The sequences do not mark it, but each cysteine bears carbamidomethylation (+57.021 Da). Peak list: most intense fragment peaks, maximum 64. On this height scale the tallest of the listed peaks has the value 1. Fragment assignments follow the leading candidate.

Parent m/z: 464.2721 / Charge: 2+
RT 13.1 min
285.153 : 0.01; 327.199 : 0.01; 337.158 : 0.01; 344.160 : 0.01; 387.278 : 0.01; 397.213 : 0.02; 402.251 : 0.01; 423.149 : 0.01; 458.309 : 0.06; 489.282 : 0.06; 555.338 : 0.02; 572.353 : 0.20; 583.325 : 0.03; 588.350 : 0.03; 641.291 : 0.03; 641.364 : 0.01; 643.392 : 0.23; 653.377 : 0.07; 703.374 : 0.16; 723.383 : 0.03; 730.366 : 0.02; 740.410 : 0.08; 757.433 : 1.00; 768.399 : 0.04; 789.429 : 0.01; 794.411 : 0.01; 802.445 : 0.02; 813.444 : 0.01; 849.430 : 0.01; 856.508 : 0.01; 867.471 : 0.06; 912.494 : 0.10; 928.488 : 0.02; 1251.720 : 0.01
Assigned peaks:
y3 +LVR 387.278
y4 +A 458.309
y5 +N 572.353
y6 +A 643.392
y7 +N 757.433
y8 +V 856.508
b3 +AVN 285.153
y7-NH3 740.410
Assignment: AVNANALVR
Estimated probability: 99%
PTMs: none | Formula: C39H70N14O12 | Calculated monoisotopic mass: 926.5298 Da | Error: -0.1 ppm | Matched intensity: 66% | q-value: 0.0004 | Observed mass: 926.530 Da | Order taken from the database: L7-R9

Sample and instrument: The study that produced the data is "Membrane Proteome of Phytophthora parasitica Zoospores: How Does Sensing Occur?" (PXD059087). This one is from Phytophthora nicotianae. Sample details: material: zoospore flagella membrane fraction; time: zoospore stage; medium: V8 liquid medium, then 2% water agar for 7 days, zoospores released in water; extract: membrane-enriched (Mem-PER), SDS-PAGE gel band in-gel tryptic digest. The enzyme used for digestion was trypsin. The data come from timsTOF Pro.